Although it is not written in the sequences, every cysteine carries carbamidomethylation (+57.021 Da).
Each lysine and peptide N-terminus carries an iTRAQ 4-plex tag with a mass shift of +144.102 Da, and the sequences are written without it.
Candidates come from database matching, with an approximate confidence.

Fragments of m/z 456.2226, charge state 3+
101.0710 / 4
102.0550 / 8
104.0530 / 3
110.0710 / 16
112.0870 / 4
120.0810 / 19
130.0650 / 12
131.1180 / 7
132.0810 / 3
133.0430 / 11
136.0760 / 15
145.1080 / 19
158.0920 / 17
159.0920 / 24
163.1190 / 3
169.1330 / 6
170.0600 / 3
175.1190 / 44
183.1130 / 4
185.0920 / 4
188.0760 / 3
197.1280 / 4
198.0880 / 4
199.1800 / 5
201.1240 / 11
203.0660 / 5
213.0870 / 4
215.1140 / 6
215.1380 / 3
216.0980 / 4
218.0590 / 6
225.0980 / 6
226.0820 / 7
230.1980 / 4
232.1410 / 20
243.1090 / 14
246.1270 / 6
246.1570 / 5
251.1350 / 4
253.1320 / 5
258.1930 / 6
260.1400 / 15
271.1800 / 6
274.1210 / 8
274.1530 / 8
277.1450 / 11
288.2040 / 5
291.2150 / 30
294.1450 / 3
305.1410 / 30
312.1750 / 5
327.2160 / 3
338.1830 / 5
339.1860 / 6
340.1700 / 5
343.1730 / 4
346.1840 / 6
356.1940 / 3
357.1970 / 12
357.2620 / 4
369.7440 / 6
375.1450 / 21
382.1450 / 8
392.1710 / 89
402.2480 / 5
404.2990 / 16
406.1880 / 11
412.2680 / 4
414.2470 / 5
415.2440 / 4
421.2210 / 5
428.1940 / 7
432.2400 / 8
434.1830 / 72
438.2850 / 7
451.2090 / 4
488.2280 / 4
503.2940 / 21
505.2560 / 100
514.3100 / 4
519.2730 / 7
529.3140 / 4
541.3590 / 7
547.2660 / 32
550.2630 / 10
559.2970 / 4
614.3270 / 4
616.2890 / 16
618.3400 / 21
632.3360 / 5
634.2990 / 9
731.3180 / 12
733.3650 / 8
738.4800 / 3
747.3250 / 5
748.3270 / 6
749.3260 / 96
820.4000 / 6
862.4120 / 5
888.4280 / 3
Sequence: CEISDILCGR
Probability correct: 99%
Organism: Mus musculus | Precursor neutral mass: 1365.646 Da | Order not fixed by the main ion series: none
What each peak is: {"y1": 175.1190, "y2": 232.1410, "y3": 392.1710, "y4": 505.2560, "y4++": 253.1320, "y5": 618.3400, "y6": 733.3650, "y7": 820.4000, "b1": 305.1410, "b2": 434.1830, "b3": 547.2660, "b4": 634.2990, "b5": 749.3260, "b6": 862.4120, "y1-NH3": 158.0920, "y2-NH3": 215.1140, "y3-NH3": 375.1450, "y3-NH3++": 188.0760, "y4-NH3": 488.2280, "b4-H2O": 616.2890, "b5-H2O": 731.3180, "a1": 277.1450, "a2": 406.1880, "a3": 519.2730, "int(IS-H2O)": 183.1130, "int(IS)": 201.1240, "int(SD)": 203.0660, "int(CG)": 218.0590, "int(LC-CO)": 246.1270, "int(LC)": 274.1210, "E immonium": 102.0550, "R-NH3 immonium": 112.0870, "C(cam) immonium": 133.0430, "whole tag": 145.1080}

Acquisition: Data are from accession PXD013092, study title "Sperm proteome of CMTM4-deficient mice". Sample source (organism): Mus musculus. The sample: material: sperm; itraq mix: Cmtm4 knockout and wild type. Proteins were cut into peptides with trypsin. Acquired on Q Exactive.